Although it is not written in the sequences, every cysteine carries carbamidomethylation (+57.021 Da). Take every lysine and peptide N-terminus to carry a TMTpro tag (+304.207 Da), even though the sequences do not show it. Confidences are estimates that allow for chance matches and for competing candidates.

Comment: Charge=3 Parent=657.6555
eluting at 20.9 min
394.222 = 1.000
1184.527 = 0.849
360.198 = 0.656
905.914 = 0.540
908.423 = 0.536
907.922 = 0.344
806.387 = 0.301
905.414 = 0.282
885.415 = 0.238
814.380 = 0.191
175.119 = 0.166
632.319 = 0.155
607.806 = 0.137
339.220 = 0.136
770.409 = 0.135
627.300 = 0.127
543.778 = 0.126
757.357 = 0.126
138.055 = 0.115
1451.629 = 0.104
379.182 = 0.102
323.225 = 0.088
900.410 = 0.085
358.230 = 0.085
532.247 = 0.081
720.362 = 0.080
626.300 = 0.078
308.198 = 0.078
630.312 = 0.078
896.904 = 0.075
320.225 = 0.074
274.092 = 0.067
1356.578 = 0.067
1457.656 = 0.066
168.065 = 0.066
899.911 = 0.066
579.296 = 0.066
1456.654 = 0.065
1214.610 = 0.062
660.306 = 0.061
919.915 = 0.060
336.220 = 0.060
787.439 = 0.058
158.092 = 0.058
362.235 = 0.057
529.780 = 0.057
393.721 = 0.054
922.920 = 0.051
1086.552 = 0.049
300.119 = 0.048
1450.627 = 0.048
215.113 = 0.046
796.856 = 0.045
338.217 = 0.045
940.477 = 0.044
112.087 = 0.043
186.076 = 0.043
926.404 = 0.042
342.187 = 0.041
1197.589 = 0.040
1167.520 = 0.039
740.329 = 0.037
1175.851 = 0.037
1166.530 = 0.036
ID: GPRGDP[Oxidation]GEAGPQGDQGR (confidence 75%)
Observed mass: 1969.945 Da
Annotation:
112.087  imm. R-NH3
158.092  y1-NH3
175.119  y1
215.113  y2-NH3
300.119  internal-P[Oxidation]GE
308.198  b3^2
342.187  y3-H2O
360.198  y3
362.235  b1
379.182  y7^2
394.222  b5^2
532.247  y5
543.778  b8^2
579.296  b9^2
607.806  b10^2
660.306  y6
720.362  b12^2
740.329  y7-NH3
757.357  y7
770.409  b5-NH3
787.439  b5
796.856  y16-NH3^2
806.387  b14^2
814.380  y8
885.415  y9
940.477  b7-NH3
1086.552  b8
1184.527  y12
1197.589  b10-NH3
1214.610  b10
1356.578  y14

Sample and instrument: The sample is from Homo sapiens. Protease used: trypsin. MS instrument: Orbitrap Exploris 480 | fragmentation: HCD.